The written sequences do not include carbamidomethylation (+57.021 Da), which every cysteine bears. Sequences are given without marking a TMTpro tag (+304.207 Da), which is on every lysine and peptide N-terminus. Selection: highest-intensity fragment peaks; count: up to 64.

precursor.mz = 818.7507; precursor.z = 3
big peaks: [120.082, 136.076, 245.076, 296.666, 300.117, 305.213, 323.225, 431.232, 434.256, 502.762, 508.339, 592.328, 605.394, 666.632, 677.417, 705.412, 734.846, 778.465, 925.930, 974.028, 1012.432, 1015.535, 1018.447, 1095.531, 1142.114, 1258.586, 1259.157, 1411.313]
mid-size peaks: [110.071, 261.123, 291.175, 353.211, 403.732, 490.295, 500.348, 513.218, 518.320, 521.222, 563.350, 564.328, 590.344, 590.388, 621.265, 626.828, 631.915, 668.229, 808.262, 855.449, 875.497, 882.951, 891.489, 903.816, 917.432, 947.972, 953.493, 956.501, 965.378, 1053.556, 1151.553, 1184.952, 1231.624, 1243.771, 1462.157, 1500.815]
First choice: ESAITCEYLDEAYPGK, probability 0.80
Precursor neutral mass: 2453.230 Da
What each peak is: immonium Y (136.08), cleaved tag (305.21), b1 (434.26), y2 (508.34), EYLD internal (521.22), a3 (564.33), b3 (592.33), y3 (605.39), a4 (677.42), b4 (705.41), b7 (1095.53), b8 (1258.59)

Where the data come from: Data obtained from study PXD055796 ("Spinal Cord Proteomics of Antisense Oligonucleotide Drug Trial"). Origin (species): Homo sapiens. Post-mortem spinal cord tissue from C9orf72 ALS patients treated with the antisense oligonucleotide BIIB078, untreated C9orf72 ALS cases and controls was profiled by global proteomics to assess target engagement and proteome changes. Samples were TMT-multiplexed in two batches, each fractionated offline by high-pH reversed-phase chromatography. Conditions of this sample: run type: fraction series; material: spinal cord tissue; extract: high-pH reversed-phase peptide fraction; fraction: 54. Enzyme used for proteolysis: trypsin. Setup: Orbitrap Astral, HCD.